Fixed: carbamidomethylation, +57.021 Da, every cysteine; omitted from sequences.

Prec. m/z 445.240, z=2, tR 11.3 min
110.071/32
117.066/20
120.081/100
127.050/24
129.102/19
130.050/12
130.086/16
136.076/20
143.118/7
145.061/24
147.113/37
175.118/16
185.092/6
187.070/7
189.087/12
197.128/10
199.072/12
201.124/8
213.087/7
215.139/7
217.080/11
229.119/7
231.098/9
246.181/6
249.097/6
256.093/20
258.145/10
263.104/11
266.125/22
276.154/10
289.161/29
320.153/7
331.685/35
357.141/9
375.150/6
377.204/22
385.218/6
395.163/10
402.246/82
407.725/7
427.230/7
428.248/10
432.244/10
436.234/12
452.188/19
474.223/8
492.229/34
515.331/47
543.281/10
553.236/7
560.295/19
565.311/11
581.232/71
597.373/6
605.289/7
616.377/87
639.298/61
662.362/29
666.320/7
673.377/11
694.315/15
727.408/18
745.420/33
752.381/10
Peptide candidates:
  GSETLLNR 65%
  GSETILNR 30%
Mass alone cannot separate the I and L versions.
Fragment annotation, assuming the first:
ion	m/z
a2+	117.066
b2-H2O+	127.050
b2+	145.061
y1+	175.118
b3-H2O+	256.093
y2+	289.161
b4-H2O+	357.141
b4+	375.150
y3-NH3+	385.218
y3+	402.246
y7-H2O++	407.725
precursor-H2O++	436.234
y4+	515.331
y5+	616.377
y6-H2O+	727.408
y6+	745.420

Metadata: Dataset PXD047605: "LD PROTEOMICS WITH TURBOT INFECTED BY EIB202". Species of origin: Scophthalmus maximus. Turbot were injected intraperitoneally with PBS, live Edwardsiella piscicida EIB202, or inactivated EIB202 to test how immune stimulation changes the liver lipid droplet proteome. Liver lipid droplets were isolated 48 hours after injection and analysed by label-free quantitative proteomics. Recorded for this sample: material: liver lipid droplets; time: 48 hours post-injection; treatment: PBS injection (control). Digested with trypsin. Instrument and fragmentation method: Q Exactive HF, HCD.